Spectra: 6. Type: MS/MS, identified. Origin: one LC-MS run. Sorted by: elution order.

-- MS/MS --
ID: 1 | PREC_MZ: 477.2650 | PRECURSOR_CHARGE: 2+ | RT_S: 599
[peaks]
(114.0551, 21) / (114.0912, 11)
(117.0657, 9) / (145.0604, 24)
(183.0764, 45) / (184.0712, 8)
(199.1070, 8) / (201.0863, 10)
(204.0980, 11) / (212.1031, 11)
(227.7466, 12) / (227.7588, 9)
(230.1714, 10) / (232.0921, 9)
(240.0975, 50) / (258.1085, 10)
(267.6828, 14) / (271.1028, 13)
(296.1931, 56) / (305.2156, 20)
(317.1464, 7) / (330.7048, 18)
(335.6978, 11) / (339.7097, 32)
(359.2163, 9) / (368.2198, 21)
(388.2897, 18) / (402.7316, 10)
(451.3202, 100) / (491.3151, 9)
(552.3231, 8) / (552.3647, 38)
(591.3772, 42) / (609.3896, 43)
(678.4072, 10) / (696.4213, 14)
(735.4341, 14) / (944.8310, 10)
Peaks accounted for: 451.32: y1 +K(+304.21); 552.36: y2 +T; 609.39: y3 +G; 696.42: y4 +S; 114.06: b1 +(+42.01)-A; 201.09: b2 +S; 258.11: b3 +G; 591.38: y3-H2O; 678.41: y4-H2O; 339.71: y4-H2O++; 735.43: y5-H2O; 368.22: y5-H2O++; 183.08: b2-H2O; 240.10: b3-H2O; 117.07: int. SG-CO; 145.06: int. SG; 232.09: int. SGS; 305.22: cleaved tag
Candidates:
* (+42.01)-ASGSGTK(+304.21)	99%
Organism: Homo sapiens

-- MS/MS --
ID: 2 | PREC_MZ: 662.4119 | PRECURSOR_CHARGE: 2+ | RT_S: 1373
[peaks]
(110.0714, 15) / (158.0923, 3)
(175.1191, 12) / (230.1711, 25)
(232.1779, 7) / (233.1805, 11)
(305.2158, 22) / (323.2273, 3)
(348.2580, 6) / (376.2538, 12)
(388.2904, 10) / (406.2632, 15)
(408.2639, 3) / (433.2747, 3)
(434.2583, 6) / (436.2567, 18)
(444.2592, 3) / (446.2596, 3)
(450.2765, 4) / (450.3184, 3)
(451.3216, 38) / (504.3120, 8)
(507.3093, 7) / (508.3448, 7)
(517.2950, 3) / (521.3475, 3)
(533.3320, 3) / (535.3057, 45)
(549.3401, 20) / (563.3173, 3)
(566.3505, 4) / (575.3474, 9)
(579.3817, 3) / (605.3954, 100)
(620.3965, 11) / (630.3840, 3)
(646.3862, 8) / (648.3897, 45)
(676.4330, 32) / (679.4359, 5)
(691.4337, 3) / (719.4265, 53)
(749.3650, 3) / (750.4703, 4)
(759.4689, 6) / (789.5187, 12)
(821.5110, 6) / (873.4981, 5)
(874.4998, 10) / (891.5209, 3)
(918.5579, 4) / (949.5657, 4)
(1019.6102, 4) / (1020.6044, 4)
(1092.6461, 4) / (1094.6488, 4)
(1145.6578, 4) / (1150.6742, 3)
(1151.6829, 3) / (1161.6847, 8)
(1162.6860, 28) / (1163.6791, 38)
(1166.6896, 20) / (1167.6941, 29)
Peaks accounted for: 451.32: y1 +K(+304.21); 508.34: y2 +G; 605.40: y3 +P; 676.43: y4 +A; 789.52: y5 +I; 918.56: y6 +E; 406.26: b1 +(+304.21)-T; 535.31: b2 +E; 648.39: b3 +I; 719.43: b4 +A; 873.50: b6 +PG; 517.30: b2-H2O; 630.38: b3-H2O; 507.31: a2; 620.40: a3; 691.43: a4; 305.22: cleaved tag
Candidates:
* (+304.21)-TEIAPGK(+304.21)	99%
Organism: Homo sapiens

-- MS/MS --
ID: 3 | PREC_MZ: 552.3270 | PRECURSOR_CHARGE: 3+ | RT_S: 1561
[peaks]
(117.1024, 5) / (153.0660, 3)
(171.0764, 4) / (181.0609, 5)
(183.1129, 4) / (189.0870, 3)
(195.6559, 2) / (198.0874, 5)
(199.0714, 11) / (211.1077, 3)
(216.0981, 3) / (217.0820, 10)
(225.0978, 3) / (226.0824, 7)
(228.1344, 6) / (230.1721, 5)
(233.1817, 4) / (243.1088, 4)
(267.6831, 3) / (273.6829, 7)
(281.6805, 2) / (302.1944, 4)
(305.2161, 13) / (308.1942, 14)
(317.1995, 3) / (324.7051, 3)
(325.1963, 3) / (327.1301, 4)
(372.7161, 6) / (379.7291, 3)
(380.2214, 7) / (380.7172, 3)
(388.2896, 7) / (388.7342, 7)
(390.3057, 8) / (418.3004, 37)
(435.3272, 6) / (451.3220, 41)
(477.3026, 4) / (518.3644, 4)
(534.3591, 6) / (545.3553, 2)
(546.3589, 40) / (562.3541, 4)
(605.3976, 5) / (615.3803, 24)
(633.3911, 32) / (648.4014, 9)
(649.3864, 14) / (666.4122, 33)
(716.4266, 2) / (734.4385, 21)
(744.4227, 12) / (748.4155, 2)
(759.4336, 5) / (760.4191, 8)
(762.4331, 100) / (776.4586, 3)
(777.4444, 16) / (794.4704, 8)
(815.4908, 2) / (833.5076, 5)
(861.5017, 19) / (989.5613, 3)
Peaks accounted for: 451.32: y1 +K(+304.21); 666.41: y3 +NT; 794.47: y4 +Q; 418.30: b1 +(+304.21)-L; 546.36: b2 +Q; 633.39: b3 +S; 762.43: b4 +E; 861.50: b5 +V; 989.56: b6 +Q; 534.36: y2-H2O; 267.68: y2-H2O++; 648.40: y3-H2O; 649.39: y3-NH3; 324.71: y3-H2O++; 325.20: y3-NH3++; 776.46: y4-H2O; 777.44: y4-NH3; 388.73: y4-H2O++; 615.38: b3-H2O; 744.42: b4-H2O; 390.31: a1; 518.36: a2; 605.40: a3; 734.44: a4; 833.51: a5; 189.09: int. SE-CO; 198.09: int. QS-H2O; 199.07: int. SE-H2O; 216.10: int. QS; 217.08: int. SE; 228.13: int. VQ; 243.11: int. QN; 305.22: cleaved tag
Candidates:
* (+304.21)-LQSEVQNTK(+304.21)	99%
Organism: Homo sapiens

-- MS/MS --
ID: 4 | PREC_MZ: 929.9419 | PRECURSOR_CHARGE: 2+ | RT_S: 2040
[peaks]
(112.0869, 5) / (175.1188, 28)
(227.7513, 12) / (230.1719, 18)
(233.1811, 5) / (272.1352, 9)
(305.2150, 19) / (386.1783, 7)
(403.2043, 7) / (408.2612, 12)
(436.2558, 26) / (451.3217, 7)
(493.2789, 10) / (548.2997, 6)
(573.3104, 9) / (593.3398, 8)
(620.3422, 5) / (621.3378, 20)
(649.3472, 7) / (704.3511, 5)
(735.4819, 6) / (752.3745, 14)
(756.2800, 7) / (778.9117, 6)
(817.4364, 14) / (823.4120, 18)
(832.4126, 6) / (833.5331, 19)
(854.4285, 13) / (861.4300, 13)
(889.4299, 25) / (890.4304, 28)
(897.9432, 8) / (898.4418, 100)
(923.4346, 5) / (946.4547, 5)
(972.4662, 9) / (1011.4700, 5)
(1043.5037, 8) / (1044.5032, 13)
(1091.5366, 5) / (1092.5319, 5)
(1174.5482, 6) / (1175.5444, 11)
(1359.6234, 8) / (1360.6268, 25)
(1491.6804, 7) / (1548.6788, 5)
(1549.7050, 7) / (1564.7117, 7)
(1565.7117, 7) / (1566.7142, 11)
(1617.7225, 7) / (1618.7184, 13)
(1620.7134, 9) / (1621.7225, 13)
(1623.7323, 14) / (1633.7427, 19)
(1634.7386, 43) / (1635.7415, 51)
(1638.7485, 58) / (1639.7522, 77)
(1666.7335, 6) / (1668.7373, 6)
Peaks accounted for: 175.12: y1 +R; 403.20: y3 +NN; 573.31: y5 +GI; 704.35: y6 +M; 832.41: y8 +GA; 889.43: y9 +G; 436.26: b1 +(+304.21)-M; 493.28: b2 +G; 621.34: b3 +Q; 752.37: b4 +M; 823.41: b5 +A; 272.14: y2-NH3; 386.18: y3-NH3; 972.47: y10-CH4SO; 1043.50: y11-CH4SO; 1174.55: y12-CH4SO; 1359.62: y14-CH4SO; 1091.54: b9-CH4SO; 408.26: a1; 593.34: a3; 897.94: p-CH4SO++; 112.09: imm. R-NH3; 305.22: cleaved tag; 890.43: y9 M+1; 1092.53: b9-CH4SO M+1
Candidates:
* (+304.21)-MGQMAM(+15.99)GGAMGINNR	99%
Organism: Homo sapiens

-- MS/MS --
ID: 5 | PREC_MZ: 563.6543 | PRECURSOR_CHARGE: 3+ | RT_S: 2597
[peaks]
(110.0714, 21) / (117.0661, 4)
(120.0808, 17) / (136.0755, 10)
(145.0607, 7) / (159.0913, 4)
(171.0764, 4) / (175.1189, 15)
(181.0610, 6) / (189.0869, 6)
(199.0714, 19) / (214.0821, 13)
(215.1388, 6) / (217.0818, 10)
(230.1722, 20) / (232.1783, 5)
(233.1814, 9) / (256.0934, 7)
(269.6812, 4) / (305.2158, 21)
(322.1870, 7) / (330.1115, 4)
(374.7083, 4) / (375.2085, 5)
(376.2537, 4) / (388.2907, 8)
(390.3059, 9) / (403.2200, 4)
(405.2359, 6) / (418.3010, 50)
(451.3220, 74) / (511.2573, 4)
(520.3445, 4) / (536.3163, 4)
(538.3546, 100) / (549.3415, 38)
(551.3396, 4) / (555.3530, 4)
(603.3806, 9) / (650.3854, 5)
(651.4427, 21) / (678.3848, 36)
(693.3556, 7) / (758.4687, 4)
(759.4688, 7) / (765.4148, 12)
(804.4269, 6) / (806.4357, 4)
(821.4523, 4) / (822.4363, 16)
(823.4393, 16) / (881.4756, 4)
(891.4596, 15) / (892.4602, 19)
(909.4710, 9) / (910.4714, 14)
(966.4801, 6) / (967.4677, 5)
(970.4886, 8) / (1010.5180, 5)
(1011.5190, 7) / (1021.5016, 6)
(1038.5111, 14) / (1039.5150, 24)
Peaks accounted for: 451.32: y1 +K(+304.21); 538.35: y2 +S; 269.68: y2++; 651.44: y3 +L; 418.30: b1 +(+304.21)-I; 549.34: b2 +M; 678.38: b3 +E; 765.41: b4 +S; 822.44: b5 +G; 909.47: b6 +S; 1038.51: b7 +E; 520.34: y2-H2O; 804.43: b5-H2O; 891.46: b6-H2O; 390.31: a1; 650.39: a3; 881.48: a6; 1010.52: a7; 117.07: int. SG-CO; 145.06: int. SG; 189.09: int. ES-CO; 199.07: int. ES-H2O; 217.08: int. ES; 305.22: cleaved tag; 823.44: b5 M+1
Candidates:
* (+304.21)-IMESGSELSK(+304.21)	99%
Organism: Homo sapiens

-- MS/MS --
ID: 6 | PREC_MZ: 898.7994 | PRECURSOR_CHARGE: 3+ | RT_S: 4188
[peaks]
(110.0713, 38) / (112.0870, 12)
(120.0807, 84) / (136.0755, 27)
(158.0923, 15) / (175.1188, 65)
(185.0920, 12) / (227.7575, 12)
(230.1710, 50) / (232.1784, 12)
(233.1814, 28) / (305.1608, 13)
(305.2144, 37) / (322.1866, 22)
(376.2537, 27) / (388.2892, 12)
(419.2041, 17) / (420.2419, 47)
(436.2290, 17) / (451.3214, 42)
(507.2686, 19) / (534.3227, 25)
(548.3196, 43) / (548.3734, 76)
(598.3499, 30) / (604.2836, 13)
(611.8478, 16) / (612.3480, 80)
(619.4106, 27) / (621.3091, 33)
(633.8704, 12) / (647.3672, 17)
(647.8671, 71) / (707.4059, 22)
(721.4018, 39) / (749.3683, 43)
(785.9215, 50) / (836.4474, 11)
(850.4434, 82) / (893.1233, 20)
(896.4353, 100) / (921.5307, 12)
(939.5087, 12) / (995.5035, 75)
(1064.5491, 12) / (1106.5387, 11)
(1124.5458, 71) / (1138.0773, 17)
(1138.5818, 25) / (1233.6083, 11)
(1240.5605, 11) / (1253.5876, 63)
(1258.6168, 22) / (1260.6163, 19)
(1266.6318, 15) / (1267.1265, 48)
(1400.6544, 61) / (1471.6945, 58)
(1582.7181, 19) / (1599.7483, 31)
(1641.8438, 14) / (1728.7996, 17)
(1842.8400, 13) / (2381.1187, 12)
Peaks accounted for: 175.12: y1 +R; 322.19: y2 +F; 436.23: y3 +N; 507.27: y4 +A; 621.31: y5 +N; 749.37: y6 +Q; 896.44: y7 +F; 995.50: y8 +V; 1124.55: y9 +E; 1253.59: y10 +E; 1400.65: y11 +F; 1471.69: y12 +A; 1599.75: y13 +Q; 1728.80: y14 +E; 1842.84: y15 +N; 1138.08: y16++ +K(+304.21); 420.24: b1 +(+304.21)-D; 548.32: b4++ +K(+304.21)NE; 612.35: b5++ +Q; 647.87: b6++ +A; 721.40: b7++ +F; 785.92: b8++ +E; 850.44: b9++ +E; 158.09: y1-NH3; 305.16: y2-NH3; 419.20: y3-NH3; 604.28: y5-NH3; 1106.54: y9-H2O; 1582.72: y13-NH3; 893.12: p-NH3+++; 112.09: imm. R-NH3; 120.08: imm. F; 305.21: cleaved tag; 1138.58: y16++ M+1
Candidates:
* (+304.21)-DK(+304.21)NEQAFEEVFQNANFR	99%
Organism: Homo sapiens

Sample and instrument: The origin of the sample is Homo sapiens. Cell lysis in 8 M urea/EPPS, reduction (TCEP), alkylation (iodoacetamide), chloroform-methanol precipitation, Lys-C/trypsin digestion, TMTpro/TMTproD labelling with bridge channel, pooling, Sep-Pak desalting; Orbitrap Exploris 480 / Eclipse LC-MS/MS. Experimental condition: material: cells. The peptides result from digestion with trypsin. The experiment used HCD for fragmentation.